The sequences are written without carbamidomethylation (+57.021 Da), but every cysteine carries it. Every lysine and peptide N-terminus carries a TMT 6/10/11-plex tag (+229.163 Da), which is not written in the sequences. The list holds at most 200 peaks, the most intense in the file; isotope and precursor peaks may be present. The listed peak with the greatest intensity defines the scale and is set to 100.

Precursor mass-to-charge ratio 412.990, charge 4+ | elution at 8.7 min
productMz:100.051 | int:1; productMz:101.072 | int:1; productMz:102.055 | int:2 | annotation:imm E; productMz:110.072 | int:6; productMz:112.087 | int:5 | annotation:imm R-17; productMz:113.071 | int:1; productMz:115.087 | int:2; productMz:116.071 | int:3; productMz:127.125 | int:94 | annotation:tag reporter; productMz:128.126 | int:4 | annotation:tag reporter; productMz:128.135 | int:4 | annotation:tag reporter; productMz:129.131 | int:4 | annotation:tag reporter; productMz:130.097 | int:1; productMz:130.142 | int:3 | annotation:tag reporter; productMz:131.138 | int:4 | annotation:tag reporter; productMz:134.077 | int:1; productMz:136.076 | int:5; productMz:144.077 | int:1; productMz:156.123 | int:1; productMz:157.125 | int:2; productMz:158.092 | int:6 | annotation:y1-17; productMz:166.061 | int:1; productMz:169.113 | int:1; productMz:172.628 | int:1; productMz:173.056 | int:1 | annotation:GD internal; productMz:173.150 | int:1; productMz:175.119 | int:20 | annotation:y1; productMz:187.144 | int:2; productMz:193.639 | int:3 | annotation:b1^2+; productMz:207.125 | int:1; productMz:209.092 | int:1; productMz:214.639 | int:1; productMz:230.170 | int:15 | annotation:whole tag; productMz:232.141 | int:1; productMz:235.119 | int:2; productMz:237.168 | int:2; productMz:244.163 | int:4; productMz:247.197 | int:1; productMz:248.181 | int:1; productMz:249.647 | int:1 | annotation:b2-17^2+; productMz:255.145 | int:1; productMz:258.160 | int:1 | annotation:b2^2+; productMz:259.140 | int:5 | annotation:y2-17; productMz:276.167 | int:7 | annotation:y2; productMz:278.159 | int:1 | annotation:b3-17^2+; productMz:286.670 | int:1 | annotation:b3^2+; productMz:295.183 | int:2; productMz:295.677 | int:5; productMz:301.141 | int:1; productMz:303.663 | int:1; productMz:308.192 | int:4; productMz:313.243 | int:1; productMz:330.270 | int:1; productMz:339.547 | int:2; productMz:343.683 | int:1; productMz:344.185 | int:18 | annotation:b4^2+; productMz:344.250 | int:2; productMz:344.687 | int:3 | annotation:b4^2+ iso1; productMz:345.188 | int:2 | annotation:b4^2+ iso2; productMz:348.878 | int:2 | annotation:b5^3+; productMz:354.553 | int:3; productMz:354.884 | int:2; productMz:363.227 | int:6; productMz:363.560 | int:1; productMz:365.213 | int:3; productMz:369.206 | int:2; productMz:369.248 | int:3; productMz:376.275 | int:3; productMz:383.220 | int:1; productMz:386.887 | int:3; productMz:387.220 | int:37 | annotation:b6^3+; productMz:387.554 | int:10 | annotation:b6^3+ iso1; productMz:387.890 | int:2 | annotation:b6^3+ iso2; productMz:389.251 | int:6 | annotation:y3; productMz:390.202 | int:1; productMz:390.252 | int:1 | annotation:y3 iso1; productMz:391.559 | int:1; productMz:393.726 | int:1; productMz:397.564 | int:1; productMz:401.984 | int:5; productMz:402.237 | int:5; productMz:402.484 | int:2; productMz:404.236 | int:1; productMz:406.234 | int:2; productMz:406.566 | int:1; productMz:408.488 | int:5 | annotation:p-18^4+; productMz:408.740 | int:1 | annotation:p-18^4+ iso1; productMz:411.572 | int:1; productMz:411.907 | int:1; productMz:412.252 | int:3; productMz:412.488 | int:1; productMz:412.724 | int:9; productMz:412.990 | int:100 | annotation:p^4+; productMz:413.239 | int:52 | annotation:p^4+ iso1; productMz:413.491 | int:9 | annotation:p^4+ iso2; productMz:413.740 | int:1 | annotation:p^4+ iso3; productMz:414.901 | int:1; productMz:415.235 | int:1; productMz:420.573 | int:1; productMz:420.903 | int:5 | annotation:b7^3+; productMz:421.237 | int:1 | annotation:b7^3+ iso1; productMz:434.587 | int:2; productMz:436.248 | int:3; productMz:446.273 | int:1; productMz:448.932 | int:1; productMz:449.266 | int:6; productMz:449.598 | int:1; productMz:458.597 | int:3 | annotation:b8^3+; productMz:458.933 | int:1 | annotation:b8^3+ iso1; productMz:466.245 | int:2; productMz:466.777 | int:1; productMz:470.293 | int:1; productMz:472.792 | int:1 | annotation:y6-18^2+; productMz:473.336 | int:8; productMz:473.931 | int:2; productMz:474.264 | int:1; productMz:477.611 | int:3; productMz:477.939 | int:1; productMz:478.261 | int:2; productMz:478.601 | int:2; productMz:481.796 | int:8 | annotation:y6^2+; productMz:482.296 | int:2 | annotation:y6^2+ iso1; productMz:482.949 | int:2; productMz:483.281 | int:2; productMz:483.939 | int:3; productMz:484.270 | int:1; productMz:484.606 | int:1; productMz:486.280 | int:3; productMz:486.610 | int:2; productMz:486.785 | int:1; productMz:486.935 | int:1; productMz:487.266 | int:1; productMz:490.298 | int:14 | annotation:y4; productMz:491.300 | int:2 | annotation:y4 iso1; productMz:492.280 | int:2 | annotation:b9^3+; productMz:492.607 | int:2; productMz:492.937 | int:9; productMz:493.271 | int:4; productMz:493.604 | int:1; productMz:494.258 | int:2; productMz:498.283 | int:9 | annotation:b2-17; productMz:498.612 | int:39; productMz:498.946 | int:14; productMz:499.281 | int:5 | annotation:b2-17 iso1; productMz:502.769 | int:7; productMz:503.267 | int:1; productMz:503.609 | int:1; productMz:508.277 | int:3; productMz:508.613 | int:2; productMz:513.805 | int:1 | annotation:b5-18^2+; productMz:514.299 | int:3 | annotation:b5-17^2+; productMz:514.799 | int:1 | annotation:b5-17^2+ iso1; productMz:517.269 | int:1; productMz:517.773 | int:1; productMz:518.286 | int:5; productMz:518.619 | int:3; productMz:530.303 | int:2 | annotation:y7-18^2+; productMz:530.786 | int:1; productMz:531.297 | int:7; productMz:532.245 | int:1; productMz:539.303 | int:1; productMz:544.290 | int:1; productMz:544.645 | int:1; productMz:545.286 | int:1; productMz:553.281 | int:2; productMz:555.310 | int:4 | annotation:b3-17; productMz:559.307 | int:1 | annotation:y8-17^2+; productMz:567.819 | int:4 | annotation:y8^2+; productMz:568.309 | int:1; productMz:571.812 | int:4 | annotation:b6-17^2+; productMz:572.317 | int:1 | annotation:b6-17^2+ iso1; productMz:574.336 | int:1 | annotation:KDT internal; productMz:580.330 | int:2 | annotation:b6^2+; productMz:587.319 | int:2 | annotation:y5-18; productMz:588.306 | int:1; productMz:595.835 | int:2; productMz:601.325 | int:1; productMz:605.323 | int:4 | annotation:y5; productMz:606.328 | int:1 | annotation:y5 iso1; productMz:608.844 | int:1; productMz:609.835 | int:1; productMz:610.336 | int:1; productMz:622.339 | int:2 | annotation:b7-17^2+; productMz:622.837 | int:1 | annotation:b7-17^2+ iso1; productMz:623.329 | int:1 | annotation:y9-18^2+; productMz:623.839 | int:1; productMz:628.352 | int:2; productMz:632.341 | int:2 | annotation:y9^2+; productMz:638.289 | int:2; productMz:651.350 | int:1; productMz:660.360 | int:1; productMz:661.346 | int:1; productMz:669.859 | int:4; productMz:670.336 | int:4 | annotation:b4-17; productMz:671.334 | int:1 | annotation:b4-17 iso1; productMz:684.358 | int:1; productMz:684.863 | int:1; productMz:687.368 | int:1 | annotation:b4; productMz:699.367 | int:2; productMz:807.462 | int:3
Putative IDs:
* REGDKDTLTR: firm, 99%
Chemical formula: C63[13C]8H123N19[15N]2O23
Intensity explained: 62%
Bonds covered: 9 of 9
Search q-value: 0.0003
Neutral mass: 1647.931 Da

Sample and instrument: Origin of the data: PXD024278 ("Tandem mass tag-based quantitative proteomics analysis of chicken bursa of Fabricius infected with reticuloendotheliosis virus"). The biological source of the sample is Gallus gallus. Sample details: strain: specific-pathogen-free chicken; material: bursa of Fabricius; fraction: 8. For digestion, trypsin was used. Instrument = Q Exactive Plus; fragmentation = HCD.